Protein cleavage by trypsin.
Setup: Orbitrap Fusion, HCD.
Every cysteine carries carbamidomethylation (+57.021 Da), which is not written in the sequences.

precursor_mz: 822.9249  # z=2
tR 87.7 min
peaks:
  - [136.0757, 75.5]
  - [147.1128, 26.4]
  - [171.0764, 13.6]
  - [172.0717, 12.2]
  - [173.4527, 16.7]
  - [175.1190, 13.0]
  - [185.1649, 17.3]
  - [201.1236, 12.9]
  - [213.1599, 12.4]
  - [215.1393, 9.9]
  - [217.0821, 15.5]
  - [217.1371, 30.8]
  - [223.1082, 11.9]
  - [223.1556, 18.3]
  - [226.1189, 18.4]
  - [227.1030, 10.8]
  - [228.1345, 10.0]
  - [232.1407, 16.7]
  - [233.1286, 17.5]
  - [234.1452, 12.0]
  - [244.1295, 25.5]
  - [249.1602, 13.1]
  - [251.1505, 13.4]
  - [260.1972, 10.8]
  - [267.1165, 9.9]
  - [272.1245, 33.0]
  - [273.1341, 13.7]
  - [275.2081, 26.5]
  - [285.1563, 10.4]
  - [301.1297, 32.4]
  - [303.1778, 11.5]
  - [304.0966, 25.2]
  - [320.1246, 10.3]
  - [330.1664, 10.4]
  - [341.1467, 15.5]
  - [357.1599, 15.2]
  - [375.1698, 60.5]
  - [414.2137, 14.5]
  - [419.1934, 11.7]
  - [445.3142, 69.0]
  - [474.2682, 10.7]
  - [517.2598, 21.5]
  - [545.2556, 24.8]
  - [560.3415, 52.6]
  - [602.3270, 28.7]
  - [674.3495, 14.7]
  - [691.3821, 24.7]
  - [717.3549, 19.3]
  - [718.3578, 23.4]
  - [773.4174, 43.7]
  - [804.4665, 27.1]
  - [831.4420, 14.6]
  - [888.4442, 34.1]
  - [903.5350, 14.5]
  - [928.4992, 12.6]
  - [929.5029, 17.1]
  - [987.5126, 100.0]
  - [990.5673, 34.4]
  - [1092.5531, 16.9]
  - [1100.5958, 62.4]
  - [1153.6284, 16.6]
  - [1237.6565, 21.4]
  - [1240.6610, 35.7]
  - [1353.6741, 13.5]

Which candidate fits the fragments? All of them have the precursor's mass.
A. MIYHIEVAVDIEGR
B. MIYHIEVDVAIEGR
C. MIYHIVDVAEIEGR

Answer: C, MIYHIVDVAEIEGR. Per candidate, the matched b and y ions number 7 for A, 7 for B and 10 for C.

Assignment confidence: 0.99
Ions assigned: {"y(1) +R": 175.1190, "y(2) +G": 232.1407, "y(4) +IE": 474.2682, "y(6) +AE": 674.3495, "y(7) +V": 773.4174, "y(8) +D": 888.4442, "y(9) +V": 987.5126, "y(10) +I": 1100.5958, "y(11) +H": 1237.6565, "b(4)": 545.2556, "a(2)": 217.1371, "a(4)": 517.2598, "internal IYH": 414.2137, "imm. Y": 136.0757}